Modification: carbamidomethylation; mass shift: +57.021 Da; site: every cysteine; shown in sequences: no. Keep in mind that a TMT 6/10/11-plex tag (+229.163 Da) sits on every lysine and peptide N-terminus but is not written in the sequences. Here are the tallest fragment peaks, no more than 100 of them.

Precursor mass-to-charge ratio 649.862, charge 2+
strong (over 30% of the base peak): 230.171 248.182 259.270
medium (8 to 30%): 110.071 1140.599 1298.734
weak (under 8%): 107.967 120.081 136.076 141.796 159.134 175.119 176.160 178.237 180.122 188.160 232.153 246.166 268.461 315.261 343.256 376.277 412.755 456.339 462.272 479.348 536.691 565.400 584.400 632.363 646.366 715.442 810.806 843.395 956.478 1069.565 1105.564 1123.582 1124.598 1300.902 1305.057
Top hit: ILQMHANSR [confident]
Chemical formula: C52[13C]4H96N17[15N]O15S
Theoretical neutral mass: 1297.7128 Da
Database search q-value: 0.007
From protein: Elongation factor G (fusA, P80868)
Ions assigned: 110.071 immonium H, 175.119 y1+, 230.171 tag ion, 315.261 a1+, 343.256 b1+, 456.339 b2+, 462.272 b6++, 584.400 b3+, 715.442 b4+, 843.395 y7+, 956.478 y8+, 1298.734 p+

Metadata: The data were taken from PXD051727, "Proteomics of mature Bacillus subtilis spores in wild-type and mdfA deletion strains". This one is from Bacillus subtilis PY79. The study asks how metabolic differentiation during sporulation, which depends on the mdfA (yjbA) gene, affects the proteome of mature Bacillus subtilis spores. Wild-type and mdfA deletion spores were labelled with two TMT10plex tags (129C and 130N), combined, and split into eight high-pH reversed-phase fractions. Experimental condition: strain: PY79; material: mature spores; extract: high pH reversed-phase peptide fraction; fraction: 7. The proteins were cleaved with trypsin. What were the spectra measured on? Orbitrap Fusion.